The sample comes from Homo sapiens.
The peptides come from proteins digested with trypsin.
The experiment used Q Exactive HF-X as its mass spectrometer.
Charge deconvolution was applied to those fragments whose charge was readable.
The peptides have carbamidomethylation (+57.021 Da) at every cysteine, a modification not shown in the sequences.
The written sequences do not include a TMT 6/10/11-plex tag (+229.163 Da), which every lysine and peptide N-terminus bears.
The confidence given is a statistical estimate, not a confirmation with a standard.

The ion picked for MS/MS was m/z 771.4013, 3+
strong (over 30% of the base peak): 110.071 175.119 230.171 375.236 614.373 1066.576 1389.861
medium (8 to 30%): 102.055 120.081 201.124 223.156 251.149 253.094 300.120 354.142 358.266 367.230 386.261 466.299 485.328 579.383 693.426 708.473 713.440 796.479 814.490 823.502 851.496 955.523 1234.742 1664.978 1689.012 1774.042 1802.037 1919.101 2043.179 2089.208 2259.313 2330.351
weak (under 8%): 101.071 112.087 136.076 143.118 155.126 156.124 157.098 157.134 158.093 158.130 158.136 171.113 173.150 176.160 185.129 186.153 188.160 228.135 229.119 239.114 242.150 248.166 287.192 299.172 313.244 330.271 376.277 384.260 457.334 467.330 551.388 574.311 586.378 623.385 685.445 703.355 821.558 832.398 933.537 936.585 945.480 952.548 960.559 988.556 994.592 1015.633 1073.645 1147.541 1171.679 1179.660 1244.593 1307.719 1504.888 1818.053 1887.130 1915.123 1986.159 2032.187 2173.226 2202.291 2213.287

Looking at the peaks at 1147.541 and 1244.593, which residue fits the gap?
Difference 97.052, in line with proline (P) (residue mass 97.053).

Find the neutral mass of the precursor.
Mass (neutral) 2311.182 Da, computed as (m/z − 1.00728) × 3.

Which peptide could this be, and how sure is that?
HVINFDLPSDIEEYVHR
How sure: 0.99
Close rivals: none close

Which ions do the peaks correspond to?
Imm-H at 110.071, whole tag at 230.171, y1 at 175.119, b6 at 955.523, b1 at 367.230, b4 at 693.426, b2 at 466.299, Imm-F at 120.081, b3 at 579.383, Imm-E at 102.055, internal PSD at 300.120, y10 at 1244.593, y9 at 1147.541, a3 at 551.388, Imm-Y at 136.076, y6 at 832.398, y1-NH3 at 158.093, y7 at 945.480, y5 at 703.355, Imm-R-NH3 at 112.087, y4 at 574.311

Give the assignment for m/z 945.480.
The signal at m/z 945.480 is annotated y7: the last 7 residues (IEEYVHR), charge 1+.

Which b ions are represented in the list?
b1, b2, b3, b4 and b6.

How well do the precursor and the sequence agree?
The calculated m/z equals 771.4006; accordingly, the error equals +0.9 ppm.

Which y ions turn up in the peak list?
y1, y4, y5, y6, y7, y9 and y10.